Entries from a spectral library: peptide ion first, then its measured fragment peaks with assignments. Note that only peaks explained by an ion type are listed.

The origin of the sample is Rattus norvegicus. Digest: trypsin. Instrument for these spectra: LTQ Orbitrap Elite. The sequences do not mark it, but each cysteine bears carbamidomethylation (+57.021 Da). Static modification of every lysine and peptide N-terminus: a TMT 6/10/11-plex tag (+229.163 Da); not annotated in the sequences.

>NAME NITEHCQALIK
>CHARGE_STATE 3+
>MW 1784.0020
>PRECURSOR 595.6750
#m/z | Int. | annotation
102.055 | 7 | imm(E)
110.071 | 81 | imm(H)
133.043 | 17 | imm(C(cam))
230.170 | 100 | tag ion
289.097 | 9 | int(CQ)
344.214 | 7 | b1
360.133 | 9 | int(CQA)
376.276 | 82 | y1
412.727 | 21 | b5²⁺
457.297 | 12 | b2
489.360 | 48 | y2
492.743 | 17 | b6²⁺
556.772 | 25 | b7²⁺
558.344 | 16 | b3
592.290 | 14 | b8²⁺
602.444 | 35 | y3
659.392 | 12 | a4
673.482 | 35 | y4
687.387 | 66 | b4
801.539 | 12 | y5
824.446 | 15 | b5
961.571 | 11 | y6
ID confidence: 99%

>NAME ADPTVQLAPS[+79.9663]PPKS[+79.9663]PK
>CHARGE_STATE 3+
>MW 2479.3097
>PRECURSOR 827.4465
#m/z | Int. | annotation
101.071 | 10 | imm(Q)
230.170 | 73 | tag ion
273.213 | 8 | a1
301.207 | 11 | b1
376.276 | 22 | y1
416.234 | 100 | b2
426.235 | 6 | int(PTVQ)
473.329 | 68 | y2
498.834 | 10 | y5-H3PO4²⁺
542.351 | 12 | y3-H3PO4
547.361 | 62 | y6-H3PO4²⁺
596.346 | 18 | y6²⁺
614.335 | 19 | b4
679.387 | 7 | y8-H3PO4²⁺
685.408 | 9 | a5
713.404 | 28 | b5
794.788 | 10 | precursor-H3PO4³⁺
813.469 | 5 | a6
841.460 | 38 | b6
954.546 | 29 | b7
996.663 | 7 | y5-H3PO4
1025.583 | 47 | b8
1093.716 | 8 | y6-H3PO4
1191.648 | 14 | b10-H3PO4
ID confidence: 99%